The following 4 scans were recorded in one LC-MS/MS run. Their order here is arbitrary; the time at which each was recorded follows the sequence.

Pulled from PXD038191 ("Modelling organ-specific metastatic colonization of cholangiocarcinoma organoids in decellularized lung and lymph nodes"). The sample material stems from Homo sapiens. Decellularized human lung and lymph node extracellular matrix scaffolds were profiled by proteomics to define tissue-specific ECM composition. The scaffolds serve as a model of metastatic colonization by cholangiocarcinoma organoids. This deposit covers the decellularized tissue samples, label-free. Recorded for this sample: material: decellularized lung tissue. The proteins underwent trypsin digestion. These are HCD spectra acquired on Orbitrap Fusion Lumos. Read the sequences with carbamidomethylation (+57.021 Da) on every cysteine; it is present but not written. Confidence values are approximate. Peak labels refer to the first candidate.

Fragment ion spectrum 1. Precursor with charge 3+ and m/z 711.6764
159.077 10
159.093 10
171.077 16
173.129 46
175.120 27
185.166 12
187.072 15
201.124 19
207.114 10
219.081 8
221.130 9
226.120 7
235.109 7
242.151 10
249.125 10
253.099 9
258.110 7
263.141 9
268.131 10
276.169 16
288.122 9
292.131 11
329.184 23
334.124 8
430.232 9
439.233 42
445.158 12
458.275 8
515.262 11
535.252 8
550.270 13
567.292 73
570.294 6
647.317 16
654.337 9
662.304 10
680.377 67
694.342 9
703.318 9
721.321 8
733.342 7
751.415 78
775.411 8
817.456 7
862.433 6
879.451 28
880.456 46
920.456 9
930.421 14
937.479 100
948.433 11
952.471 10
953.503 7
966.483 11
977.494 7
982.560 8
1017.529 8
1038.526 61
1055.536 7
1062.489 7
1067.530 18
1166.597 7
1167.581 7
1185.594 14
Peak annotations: 159.077 int GT; 159.093 immonium W; 173.129 a2+; 175.120 y1+; 187.072 int GE; 201.124 b2+; 219.081 int M(+15.99)A; 221.130 int TF-CO; 242.151 int LQ; 249.125 int TF; 258.110 int GEA; 276.169 y2+; 288.122 int TGE; 292.131 int QY; 329.184 b3+; 334.124 int WM(+15.99); 439.233 y3+; 515.262 b4+; 550.270 y4-NH3+; 567.292 y4+; 662.304 b5+; 680.377 y5+; 733.342 b6+; 751.415 y6+; 880.456 y7+; 920.456 y8-NH3+; 930.421 b9-H2O+; 937.479 y8+; 948.433 b9+; 1038.526 y9+; 1167.581 y10-H2O+; 1185.594 y10+
Match: SLQWM(+15.99)AGGTFTGEALQYTR [firm]
Retention time: 87.6 min

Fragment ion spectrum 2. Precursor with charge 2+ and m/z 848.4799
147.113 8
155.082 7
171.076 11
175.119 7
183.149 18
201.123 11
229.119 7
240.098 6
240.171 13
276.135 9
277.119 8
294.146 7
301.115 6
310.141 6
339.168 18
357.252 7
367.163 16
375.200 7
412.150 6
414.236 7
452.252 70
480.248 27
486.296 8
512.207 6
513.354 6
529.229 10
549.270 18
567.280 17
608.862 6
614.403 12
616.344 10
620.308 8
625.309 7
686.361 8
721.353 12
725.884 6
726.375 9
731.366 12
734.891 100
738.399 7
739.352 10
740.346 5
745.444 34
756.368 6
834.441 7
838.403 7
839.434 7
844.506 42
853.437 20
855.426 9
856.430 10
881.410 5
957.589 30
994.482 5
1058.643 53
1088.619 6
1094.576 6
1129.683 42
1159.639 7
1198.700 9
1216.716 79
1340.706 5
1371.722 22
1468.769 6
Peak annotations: 147.113 y1+; 155.082 int GP; 201.123 int IS; 339.168 a4+; 357.252 y3+; 367.163 b4+; 452.252 a5+; 480.248 b5+; 513.354 y4+; 549.270 b6-H2O+; 567.280 b6+; 608.862 y11++; 614.403 y5+; 620.308 b7-H2O+; 721.353 b8-H2O+; 745.444 y6+; 834.441 b9-H2O+; 844.506 y7+; 957.589 y8+; 1058.643 y9+; 1129.683 y10+; 1198.700 y11-H2O+; 1216.716 y11+
Match: (-17.03)-QTGPISATLVMTRPIK [firm]
Probably mixed in: DLPPDTTLLDLQNNK [z=2] - 229.119 b2+; 375.200 y3+; 616.344 y5+; 740.346 b7+; 853.437 b8+; 1159.639 y10+; 1371.722 y12+; 1468.769 y13+
Retention time: 86.7 min

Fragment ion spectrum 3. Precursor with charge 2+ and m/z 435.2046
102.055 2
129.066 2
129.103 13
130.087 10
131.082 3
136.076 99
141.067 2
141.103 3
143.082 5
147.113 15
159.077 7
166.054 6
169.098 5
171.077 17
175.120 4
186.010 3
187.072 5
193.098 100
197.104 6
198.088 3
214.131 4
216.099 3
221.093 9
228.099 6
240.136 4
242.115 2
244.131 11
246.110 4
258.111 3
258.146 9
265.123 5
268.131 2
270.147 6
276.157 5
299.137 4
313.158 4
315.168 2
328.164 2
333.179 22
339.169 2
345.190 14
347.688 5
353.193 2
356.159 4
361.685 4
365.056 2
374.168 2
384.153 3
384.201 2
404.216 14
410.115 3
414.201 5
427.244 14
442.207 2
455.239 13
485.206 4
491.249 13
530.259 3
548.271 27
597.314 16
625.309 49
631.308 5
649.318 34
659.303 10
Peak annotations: 102.055 immonium E; 129.066 int AG; 129.103 y1-H2O+; 130.087 y1-NH3+; 131.082 int TG-CO; 136.076 immonium Y; 141.067 int TG-H2O; 147.113 y1+; 159.077 int TG; 187.072 int GE; 193.098 a2+; 198.088 int GSA-H2O; 216.099 int GSA; 221.093 b2+; 228.099 int TGS-H2O; 246.110 int TGS; 258.111 int AGE; 258.146 y2-H2O+; 276.157 y2+; 315.168 y3-H2O+; 333.179 y3+; 404.216 y4+; 491.249 y5+; 530.259 y6-H2O+; 548.271 y6+; 631.308 y7-H2O+; 649.318 y7+
Match: GYTGSAGEK [firm]
Retention time: 16.6 min

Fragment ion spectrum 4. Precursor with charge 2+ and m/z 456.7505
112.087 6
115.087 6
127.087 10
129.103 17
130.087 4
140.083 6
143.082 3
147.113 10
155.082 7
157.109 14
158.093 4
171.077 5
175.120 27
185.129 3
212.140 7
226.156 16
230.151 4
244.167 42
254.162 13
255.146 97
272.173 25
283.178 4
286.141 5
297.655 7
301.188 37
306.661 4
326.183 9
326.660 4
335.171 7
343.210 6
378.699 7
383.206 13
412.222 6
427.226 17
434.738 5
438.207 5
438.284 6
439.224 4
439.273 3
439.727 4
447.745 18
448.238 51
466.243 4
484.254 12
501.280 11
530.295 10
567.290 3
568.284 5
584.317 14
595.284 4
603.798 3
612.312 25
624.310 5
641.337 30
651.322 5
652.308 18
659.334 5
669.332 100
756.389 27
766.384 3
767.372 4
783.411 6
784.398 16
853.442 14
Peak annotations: 112.087 immonium R-NH3; 127.087 int GP-CO; 129.103 y1-H2O+; 130.087 y1-NH3+; 147.113 y1+; 155.082 int GP; 226.156 y2-H2O+; 244.167 y2+; 254.162 b2+; 283.178 y3-H2O+; 297.655 b5-H2O++; 301.188 y3+; 306.661 b5++; 326.660 b6-NH3++; 335.171 b6++; 378.699 y7++; 383.206 b3+; 412.222 y4-NH3+; 447.745 precursor-H2O++; 448.238 precursor-NH3++; 466.243 b4-H2O+; 484.254 b4+; 530.295 y5+; 584.317 a5+; 595.284 b5-NH3+; 612.312 b5+; 641.337 a6+; 651.322 b6-H2O+; 652.308 b6-NH3+; 659.334 y6+; 669.332 b6+; 756.389 y7+; 766.384 b7+
Match: RPETQGPK [firm]
Retention time: 8.3 min